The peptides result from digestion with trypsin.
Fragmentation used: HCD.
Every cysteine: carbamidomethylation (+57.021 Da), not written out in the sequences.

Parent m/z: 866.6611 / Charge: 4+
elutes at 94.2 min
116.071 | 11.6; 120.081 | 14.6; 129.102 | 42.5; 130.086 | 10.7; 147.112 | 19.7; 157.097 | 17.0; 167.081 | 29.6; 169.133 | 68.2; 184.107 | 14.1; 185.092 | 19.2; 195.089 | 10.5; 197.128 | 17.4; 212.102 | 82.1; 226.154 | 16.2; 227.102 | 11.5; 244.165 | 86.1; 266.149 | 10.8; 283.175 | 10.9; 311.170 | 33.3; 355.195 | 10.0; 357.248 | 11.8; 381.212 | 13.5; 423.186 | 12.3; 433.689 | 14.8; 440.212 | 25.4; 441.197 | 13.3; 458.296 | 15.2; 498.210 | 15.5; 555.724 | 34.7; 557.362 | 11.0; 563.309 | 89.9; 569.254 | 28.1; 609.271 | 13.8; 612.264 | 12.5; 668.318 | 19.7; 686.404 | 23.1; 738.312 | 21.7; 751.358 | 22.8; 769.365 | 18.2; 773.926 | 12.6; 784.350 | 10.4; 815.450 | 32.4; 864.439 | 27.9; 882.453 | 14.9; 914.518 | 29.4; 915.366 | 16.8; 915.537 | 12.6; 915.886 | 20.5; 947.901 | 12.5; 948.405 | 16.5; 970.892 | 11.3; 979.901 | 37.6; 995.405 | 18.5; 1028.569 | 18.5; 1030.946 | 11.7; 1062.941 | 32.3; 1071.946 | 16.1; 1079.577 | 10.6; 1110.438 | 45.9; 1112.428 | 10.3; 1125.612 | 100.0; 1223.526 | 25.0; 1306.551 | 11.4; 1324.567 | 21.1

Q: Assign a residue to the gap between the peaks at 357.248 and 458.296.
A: Difference 101.048, in line with threonine (T) (residue mass 101.048).

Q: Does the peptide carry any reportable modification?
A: Yes, it bears oxidation on M14.

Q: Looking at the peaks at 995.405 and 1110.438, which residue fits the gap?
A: Gap: 115.033 | Match: aspartate (D) | Residue mass: 115.027

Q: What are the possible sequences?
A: GHREEEQEDLTKDM[+15.9949]DEPSPVPNVEEVTLPK
ID confidence: secure, 99%
Other possibilities: none in contention

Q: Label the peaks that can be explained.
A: 1125.612 = y10, 563.309 = y10(2+), 244.165 = y2, 212.102 = int PN, 169.133 = int PV-CO, 1110.438 = b9, 129.102 = y1-H2O, 979.901 = b16(2+), 555.724 = b9(2+), 311.170 = int VPN, 815.450 = y7, 1062.941 = b18-H2O(2+), 167.081 = int PS-H2O, 914.518 = y8, 569.254 = int PNVEE, 440.212 = int PNVE, 1223.526 = b10, 686.404 = y6, 738.312 = b6, 1324.567 = b11, 668.318 = int PNVEEV, 147.112 = y1, 185.092 = int PS, 995.405 = b8, 1028.569 = y9, 197.128 = int PV, 157.097 = int PS-CO, 226.154 = y2-H2O, 1071.946 = b18(2+), 498.210 = b8(2+), 458.296 = y4, 433.689 = b7(2+), 184.107 = int PN-CO, 609.271 = b5, 381.212 = int PSPV, 612.264 = b10(2+), 357.248 = y3, 227.102 = int EP, 1306.551 = b11-H2O, 970.892 = b16-H2O(2+), 557.362 = y5, 130.086 = y1-NH3, 195.089 = b2, 784.350 = b13(2+)

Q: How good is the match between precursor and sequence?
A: The expected m/z is 866.6597, making the error +1.6 ppm.